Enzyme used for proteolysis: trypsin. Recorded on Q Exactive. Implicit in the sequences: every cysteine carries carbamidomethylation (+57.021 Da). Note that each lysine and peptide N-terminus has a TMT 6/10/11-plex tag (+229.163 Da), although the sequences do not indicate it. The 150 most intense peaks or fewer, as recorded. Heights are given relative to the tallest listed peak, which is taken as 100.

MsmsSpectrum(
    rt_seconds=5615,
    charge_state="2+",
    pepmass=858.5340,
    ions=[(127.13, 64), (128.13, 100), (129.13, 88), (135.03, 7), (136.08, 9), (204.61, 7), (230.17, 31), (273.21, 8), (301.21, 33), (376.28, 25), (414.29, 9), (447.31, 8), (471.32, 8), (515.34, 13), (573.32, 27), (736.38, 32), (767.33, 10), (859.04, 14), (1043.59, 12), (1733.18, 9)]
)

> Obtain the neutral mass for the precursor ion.
1715.053 Da = 2 × (m/z − 1.00728).

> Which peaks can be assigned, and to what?
ion	m/z
y1 +K	376.28
y2 +A	447.31
b1 +A	301.21
b2 +I	414.29
b3 +T	515.34
b9	1043.59
a1	273.21
tag ion	230.17
tag reporter	127.13
tag reporter	128.13
tag reporter	129.13

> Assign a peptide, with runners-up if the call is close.
* AITGASLAEILAK (confidence 99%)

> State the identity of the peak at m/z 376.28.
m/z 376.28: y1, the last residue (K), charge 1+.

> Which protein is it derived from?
Large ribosomal subunit protein eL24 (rpl24, Q8JGR4), residues 81 to 93.

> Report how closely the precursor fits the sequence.
Theory gives m/z 858.5372; the error is then -3.7 ppm.

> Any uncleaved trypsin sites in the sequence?
No.